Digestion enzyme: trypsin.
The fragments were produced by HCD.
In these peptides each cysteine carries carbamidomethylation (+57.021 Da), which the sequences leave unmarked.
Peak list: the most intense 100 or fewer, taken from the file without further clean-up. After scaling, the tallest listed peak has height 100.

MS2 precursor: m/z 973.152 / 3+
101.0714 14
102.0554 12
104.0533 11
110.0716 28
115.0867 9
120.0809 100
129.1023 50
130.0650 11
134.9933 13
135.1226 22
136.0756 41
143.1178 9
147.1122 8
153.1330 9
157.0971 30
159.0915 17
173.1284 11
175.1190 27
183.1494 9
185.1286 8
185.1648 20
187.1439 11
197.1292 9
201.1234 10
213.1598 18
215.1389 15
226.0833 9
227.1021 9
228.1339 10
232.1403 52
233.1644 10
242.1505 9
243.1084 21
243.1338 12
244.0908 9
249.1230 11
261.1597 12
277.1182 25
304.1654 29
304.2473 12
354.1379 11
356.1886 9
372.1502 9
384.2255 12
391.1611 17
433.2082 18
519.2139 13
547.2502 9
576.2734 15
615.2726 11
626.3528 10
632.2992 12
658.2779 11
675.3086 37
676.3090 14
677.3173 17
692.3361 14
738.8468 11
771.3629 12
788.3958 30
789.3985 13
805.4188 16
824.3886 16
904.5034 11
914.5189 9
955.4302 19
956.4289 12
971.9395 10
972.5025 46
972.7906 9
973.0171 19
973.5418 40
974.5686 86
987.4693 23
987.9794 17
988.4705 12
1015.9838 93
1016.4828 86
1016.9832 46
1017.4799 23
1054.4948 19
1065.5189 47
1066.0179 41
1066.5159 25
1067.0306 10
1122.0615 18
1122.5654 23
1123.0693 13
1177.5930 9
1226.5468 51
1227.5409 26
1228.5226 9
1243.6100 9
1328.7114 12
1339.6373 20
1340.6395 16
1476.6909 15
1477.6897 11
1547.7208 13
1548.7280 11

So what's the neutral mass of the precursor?
2916.434 Da, calculated as (m/z − 1.00728) × 3.

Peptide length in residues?
A total of 27 residues.

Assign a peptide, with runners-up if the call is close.
[Carbamyl]-LFENQLVGPESIAHIGDVMFTGTADGR [probable, 90%]

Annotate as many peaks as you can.
  101.0714 Imm-Q
  102.0554 Imm-E
  104.0533 Imm-M
  110.0716 Imm-H
  120.0809 Imm-F
  129.1023 a1
  157.0971 b1
  173.1284 internal SI-CO
  175.1190 y1
  185.1286 internal IA
  185.1648 internal LV-CO
  201.1234 internal SI
  213.1598 internal LV
  226.0833 internal EN-H2O
  227.1021 internal PE
  232.1403 y2
  242.1505 internal QL
  243.1084 internal NQ
  244.0908 internal EN
  249.1230 internal FT
  277.1182 internal FE
  304.1654 b2
  354.1379 internal ENQ-H2O
  372.1502 internal ENQ
  391.1611 internal FEN
  433.2082 b3
  547.2502 b4
  576.2734 y6
  658.2779 b5-NH3
  675.3086 b5
  676.3090 b5 M+1
  677.3173 y7
  738.8468 y14^2
  771.3629 b6-NH3
  788.3958 b6
  789.3985 b6 M+1
  824.3886 y8
  955.4302 y9
  956.4289 y9 M+1
  987.4693 y19^2
  987.9794 y19^2 M+1
  1015.9838 y20^2
  1016.4828 y20^2 M+1
  1016.9832 y20^2 M+2
  1017.4799 y20^2 M+3
  1054.4948 y10
  1065.5189 y21^2
  1066.0179 y21^2 M+1
  1066.5159 y21^2 M+2
  1122.0615 y22^2
  1122.5654 y22^2 M+1
  1123.0693 y22^2 M+2
  1226.5468 y12
  1227.5409 y12 M+1
  1339.6373 y13
  1340.6395 y13 M+1
  1476.6909 y14
  1477.6897 y14 M+1
  1547.7208 y15
  1548.7280 y15 M+1